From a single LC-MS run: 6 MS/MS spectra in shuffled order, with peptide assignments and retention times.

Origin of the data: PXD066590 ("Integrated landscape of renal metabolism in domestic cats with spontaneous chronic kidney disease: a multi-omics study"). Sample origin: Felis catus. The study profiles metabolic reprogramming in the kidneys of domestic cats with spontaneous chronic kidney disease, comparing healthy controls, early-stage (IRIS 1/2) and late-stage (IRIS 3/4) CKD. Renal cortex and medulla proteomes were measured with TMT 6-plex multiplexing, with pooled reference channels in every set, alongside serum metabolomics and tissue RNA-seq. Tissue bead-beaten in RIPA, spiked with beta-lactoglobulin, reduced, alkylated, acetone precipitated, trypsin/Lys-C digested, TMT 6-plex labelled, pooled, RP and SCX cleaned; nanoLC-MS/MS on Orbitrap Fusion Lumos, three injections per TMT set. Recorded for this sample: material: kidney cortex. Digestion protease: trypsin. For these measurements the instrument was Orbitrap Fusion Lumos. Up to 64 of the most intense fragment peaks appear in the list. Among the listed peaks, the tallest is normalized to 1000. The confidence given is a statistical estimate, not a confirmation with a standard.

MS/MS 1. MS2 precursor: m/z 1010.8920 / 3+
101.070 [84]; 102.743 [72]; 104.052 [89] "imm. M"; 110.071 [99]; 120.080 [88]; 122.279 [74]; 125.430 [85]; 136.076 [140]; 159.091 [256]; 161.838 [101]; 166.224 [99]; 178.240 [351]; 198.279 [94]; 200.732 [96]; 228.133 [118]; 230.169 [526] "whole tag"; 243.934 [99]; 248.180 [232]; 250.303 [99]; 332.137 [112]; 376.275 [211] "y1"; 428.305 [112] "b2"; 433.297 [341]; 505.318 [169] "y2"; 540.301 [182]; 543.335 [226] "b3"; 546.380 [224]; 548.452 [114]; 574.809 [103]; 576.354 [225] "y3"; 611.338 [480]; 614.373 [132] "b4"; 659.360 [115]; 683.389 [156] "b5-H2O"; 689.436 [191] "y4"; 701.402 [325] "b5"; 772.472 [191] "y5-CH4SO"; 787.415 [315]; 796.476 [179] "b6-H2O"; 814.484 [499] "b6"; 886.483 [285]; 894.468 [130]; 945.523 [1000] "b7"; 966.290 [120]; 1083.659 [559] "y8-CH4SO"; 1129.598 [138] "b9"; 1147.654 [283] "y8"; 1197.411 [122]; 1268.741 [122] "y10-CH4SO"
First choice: (tmt)-VVDASIMPSVVSGNLNAPTIM(ox)IAEK(tmt) (firm)
Eluted at 150.3 min

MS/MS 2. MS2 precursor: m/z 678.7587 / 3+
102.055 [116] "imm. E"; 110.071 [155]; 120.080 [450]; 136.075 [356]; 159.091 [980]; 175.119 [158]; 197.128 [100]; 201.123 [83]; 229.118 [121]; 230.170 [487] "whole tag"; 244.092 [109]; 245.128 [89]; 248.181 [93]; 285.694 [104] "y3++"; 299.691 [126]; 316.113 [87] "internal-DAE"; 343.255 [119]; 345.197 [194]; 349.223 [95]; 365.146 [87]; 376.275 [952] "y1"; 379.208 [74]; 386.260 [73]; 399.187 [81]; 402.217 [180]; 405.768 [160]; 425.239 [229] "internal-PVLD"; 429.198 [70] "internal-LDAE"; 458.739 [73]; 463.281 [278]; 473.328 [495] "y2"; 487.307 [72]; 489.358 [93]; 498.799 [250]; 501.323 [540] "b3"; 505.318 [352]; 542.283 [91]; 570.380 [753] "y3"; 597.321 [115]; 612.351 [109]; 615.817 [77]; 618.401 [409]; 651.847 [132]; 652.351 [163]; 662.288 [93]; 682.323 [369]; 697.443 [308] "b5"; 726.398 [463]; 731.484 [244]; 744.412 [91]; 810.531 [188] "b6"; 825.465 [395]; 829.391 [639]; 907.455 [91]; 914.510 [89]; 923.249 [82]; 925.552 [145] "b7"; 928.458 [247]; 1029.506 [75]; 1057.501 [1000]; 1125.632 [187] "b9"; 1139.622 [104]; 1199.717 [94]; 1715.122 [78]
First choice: (tmt)-TAVPVLDAELLIPPK(tmt) (firm)
Eluted at 151.5 min

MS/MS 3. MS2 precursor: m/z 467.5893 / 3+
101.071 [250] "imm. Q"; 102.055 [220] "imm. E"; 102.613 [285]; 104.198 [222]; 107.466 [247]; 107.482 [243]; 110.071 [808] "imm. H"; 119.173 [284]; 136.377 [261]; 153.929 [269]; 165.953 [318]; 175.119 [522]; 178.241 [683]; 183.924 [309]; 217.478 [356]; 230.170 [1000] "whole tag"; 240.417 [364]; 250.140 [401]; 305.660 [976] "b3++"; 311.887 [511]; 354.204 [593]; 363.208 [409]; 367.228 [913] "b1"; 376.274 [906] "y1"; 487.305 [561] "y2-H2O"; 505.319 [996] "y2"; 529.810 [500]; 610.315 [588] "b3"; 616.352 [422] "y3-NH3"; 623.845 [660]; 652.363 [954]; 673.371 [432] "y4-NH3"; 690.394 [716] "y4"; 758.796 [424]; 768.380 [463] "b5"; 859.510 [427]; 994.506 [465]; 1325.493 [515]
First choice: (tmt)-HQDTGQEK(tmt) (firm)
Eluted at 15.9 min

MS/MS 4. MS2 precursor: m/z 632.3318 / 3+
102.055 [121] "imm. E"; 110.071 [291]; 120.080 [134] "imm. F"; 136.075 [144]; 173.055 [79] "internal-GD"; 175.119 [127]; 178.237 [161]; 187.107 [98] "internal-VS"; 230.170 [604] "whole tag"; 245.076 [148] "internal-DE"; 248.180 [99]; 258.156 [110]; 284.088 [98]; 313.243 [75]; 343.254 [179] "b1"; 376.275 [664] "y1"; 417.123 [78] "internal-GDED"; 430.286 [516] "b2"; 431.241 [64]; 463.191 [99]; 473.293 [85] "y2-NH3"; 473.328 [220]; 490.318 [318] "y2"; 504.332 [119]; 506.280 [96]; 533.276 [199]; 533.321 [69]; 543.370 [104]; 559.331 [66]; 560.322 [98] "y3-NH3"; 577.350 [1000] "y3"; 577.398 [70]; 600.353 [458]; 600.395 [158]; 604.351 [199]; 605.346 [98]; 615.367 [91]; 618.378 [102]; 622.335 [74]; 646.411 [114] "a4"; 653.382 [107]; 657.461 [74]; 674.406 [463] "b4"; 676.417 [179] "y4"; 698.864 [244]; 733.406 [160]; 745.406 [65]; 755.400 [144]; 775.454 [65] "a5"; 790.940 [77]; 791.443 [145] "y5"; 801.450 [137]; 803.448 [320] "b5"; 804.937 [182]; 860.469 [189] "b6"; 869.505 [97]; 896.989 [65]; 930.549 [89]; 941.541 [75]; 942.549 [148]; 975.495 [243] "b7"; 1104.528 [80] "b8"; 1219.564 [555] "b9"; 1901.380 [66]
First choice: (tmt)-ISPFEGDEDVSNK(tmt) (firm)
Eluted at 96.5 min

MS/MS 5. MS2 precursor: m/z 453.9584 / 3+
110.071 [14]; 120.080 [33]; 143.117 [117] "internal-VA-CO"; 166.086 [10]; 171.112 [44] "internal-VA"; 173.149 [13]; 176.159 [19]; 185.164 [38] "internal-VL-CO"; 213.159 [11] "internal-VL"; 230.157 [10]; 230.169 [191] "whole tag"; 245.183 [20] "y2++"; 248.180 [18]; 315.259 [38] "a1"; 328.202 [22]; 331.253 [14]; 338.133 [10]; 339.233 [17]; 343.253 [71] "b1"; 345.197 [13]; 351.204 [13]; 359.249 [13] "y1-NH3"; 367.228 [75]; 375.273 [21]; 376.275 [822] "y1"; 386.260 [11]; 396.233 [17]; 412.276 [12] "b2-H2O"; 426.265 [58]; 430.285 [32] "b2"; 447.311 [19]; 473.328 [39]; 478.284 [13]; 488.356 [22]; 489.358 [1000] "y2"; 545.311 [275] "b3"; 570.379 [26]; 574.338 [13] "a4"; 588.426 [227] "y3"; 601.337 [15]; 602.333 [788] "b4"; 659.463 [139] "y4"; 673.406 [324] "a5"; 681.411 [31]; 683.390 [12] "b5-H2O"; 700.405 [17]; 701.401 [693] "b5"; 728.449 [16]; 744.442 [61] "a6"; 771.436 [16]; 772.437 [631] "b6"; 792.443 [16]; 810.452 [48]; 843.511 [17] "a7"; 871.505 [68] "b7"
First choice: (tmt)-LSDGVAVLK(tmt) (firm)
Eluted at 101.9 min

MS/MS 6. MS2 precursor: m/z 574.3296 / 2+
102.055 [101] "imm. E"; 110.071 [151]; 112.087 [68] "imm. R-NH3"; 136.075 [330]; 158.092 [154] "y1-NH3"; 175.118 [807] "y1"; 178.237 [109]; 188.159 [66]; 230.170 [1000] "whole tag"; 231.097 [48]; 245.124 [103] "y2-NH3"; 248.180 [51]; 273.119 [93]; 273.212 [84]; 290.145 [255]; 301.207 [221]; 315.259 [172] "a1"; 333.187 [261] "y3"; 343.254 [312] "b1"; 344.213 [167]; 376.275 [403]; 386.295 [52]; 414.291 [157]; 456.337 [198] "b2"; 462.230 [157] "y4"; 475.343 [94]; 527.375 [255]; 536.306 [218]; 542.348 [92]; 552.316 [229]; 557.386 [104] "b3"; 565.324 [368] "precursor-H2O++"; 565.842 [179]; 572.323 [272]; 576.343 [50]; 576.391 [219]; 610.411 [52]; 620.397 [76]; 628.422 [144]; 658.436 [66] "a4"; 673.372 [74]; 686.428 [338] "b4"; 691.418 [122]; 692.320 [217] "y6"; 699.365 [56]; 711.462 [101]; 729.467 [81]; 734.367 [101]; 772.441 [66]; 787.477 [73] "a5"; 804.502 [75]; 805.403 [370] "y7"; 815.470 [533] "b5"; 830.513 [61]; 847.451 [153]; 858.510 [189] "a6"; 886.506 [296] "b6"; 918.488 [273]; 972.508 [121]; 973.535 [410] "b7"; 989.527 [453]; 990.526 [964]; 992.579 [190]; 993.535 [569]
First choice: (tmt)-LITEEASR (good)
Eluted at 35.6 min